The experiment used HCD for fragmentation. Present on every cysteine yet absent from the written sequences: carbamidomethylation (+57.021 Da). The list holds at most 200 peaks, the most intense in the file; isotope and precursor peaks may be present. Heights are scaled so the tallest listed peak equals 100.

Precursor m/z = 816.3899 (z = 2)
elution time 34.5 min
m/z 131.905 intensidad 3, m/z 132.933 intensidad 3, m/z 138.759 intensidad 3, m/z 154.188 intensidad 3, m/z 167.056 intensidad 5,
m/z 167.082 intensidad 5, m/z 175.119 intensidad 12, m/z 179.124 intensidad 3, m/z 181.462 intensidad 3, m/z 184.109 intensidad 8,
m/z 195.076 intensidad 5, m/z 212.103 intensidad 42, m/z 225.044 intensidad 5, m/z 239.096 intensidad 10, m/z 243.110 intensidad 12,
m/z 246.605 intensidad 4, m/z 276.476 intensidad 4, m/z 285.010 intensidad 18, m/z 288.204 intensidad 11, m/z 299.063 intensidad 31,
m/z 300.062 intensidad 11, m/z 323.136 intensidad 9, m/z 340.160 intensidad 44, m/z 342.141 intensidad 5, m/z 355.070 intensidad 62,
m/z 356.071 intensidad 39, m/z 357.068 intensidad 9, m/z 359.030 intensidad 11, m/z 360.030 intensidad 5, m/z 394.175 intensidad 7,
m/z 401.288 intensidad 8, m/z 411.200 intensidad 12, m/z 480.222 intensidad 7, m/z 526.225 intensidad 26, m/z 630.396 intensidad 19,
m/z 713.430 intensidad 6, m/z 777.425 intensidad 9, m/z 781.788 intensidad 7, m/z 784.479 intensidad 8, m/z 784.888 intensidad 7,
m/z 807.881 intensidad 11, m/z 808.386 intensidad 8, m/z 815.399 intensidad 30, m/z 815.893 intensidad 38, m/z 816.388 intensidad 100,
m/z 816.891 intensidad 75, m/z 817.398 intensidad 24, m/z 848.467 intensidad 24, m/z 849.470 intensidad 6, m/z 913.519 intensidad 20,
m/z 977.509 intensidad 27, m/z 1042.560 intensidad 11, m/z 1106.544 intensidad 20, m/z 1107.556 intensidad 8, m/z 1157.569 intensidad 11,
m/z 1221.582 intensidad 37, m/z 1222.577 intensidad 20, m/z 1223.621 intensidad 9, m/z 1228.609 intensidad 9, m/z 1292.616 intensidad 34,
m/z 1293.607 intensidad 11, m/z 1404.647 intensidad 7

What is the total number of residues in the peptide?
14 residues long.

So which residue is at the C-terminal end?
Arginine, R.

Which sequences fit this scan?
PNQADEEAM(ox)TQIIR (99%)

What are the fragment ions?
175.119 y1, 288.204 y2, 401.288 y3, 630.396 y5, 777.425 y6, 848.467 y7, 977.509 y8, 1106.544 y9, 1221.582 y10, 1292.616 y11, 212.103 b2, 340.160 b3, 411.200 b4, 526.225 b5, 713.430 y6-CH4SO, 1042.560 y9-CH4SO, 195.076 b2-NH3, 323.136 b3-NH3, 394.175 b4-NH3, 184.109 a2, 807.881 precursor-NH3 2+, 816.388 precursor 2+, 243.110 int(NQ), 808.386 precursor-NH3 2+ 13C, 816.891 precursor 2+ 13C, 817.398 precursor 2+ 13C2, 849.470 y7 13C, 1107.556 y9 13C, 1222.577 y10 13C

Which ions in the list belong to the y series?
y1, y2, y3, y5, y6, y7, y8, y9, y10 and y11.